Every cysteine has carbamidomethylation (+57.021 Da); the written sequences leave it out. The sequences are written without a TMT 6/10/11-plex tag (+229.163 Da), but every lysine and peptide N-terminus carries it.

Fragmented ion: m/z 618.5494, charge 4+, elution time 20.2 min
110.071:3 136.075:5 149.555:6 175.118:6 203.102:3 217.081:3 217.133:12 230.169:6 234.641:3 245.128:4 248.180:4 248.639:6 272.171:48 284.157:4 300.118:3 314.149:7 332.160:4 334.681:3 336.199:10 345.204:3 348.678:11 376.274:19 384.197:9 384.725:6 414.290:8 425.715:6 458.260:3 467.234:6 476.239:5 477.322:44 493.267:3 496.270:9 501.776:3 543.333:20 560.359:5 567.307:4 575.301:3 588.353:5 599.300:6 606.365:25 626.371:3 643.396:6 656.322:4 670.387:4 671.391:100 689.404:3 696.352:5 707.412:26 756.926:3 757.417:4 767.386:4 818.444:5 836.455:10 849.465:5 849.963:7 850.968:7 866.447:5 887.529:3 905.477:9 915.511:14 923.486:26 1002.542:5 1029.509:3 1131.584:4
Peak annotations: 110.071 immonium H; 136.075 immonium Y; 175.118 y1; 230.169 whole tag; 248.639 b2^2+; 272.171 y2; 284.157 b3^2+; 348.678 b4^2+; 384.197 b5^2+; 425.715 b6-H2O^2+; 476.239 b7-H2O^2+; 496.270 b2; 567.307 b3; 599.300 b9^2+; 656.322 b10^2+; 696.352 b4; 767.386 b5; 866.447 y7; 1029.509 y8
Match: EHAEATTLDNMYTQLHDPR
Confidence in the match: 99%
Modified residues: only the fixed ones | Elemental formula: C102[13C]4H164N29[15N]O36S | Error: -2.6 ppm | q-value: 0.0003 | Protein match: non-specific serine/threonine protein kinase (CTHT_0073340, G0SHT9) | Location: 903-921 | Protein's organism: Chaetomium thermophilum | Order not fixed by the main ion series: E1-H2, T6-D9, T13-D17

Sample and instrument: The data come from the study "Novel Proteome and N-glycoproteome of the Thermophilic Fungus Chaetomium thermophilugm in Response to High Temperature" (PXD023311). The sample analysed here came from Thermochaetoides thermophila. The sample: strain: CGMCC 3.17990; material: mycelium; medium: CCM medium; time: 3 days growth; temperature: 30, 50 and 55 °C mixed in one TMT set; fraction: 7. Protease for the digest: trypsin. Instrument: Q Exactive Plus; fragmentation: HCD.